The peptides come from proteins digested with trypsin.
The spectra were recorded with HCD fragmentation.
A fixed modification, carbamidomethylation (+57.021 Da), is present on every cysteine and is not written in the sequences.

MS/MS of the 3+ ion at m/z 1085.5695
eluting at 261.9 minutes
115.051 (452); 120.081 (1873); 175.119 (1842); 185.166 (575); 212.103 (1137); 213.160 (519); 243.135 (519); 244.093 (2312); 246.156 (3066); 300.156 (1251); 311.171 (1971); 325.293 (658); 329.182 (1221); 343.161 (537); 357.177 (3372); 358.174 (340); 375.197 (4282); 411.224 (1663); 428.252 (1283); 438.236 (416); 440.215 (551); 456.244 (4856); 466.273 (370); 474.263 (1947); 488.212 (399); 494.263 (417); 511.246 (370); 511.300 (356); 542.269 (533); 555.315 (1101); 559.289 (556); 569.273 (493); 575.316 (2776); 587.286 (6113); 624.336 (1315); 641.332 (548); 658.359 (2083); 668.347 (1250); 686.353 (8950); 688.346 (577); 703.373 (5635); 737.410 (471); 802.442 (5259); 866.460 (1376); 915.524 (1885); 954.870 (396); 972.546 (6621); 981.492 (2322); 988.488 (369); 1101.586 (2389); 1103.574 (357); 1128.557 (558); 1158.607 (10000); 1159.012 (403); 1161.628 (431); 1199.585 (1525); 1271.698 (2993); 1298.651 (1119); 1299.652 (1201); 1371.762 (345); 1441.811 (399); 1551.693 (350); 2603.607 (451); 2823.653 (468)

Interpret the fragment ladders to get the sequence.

With a charge of 3+, the precursor at m/z 1085.5695 amounts to 3253.687 Da as a neutral molecule.

y series, C-terminal end first, starting from the mass of water plus a proton (19.018):
y1 175.119: +156.101 = R
y2 246.156: +71.037 = A
y3 375.197: +129.041 = E
y4 474.263: +99.066 = V
y5 575.316: +101.053 = T
y6 703.373: +128.057 = Q
y7 802.442: +99.069 = V
y8 915.524: +113.082 = L/I
y9 972.546: +57.022 = G
y10 1101.586: +129.040 = E
y11 1158.607: +57.021 = G
y12 1271.698: +113.091 = L/I
y14 1441.811: +170.113 = a gap (could be A + V, or G + L/I, in either order)
Final y -> MH+: 1812.88 = a gap (residues unknown)

b series, read from the N-terminus, starting from a proton (1.007):
b(n) 115.051: +114.044 = tentatively N, or G + G
b(n) 244.093: +129.042 = E
b(n) 357.177: +113.084 = L/I
b(n) 456.244: +99.067 = V
b(n) 587.286: +131.042 = M
b(n) 686.353: +99.067 = V

Between the cleavages of b 686.353 and y 1441.811, by the precursor mass: 1127.54 = a gap (residues unknown)

Together the steps give (114.044 Da)ELVMV(1127.54 Da)(170.113 Da)LGEGLVQTVEAR, with each open stretch written as its mass. L stands for leucine or isoleucine, which have the same mass.

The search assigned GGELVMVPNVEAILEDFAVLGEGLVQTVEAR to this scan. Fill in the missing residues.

114.044 = GG (calculated 114.043)
1127.54 = PNVEAILEDF (calculated 1127.550)
170.113 = AV (calculated 170.106)
Peptide mass: 3253.690 Da (calculated).

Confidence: very high, 99%
Peak labels: {"175.119": "y1", "246.156": "y2", "375.197": "y3", "474.263": "y4", "575.316": "y5", "703.373": "y6", "802.442": "y7", "915.524": "y8", "972.546": "y9", "1101.586": "y10", "1158.607": "y11", "1271.698": "y12", "1441.811": "y14", "115.051": "b2", "244.093": "b3", "357.177": "b4", "456.244": "b5", "587.286": "b6", "686.353": "b7", "358.174": "y3-NH3", "438.236": "b5-H2O", "569.273": "b6-H2O", "668.347": "b7-H2O", "329.182": "a4", "428.252": "a5", "559.289": "a6", "658.359": "a7", "185.166": "int(LV-CO)", "212.103": "int(PN)", "213.160": "int(LV)", "243.135": "int(EL)", "300.156": "int(GEL)", "311.171": "int(VPN)", "343.161": "int(NVE)", "440.215": "int(PNVE)", "624.336": "int(PNVEAI)", "120.081": "immonium F"}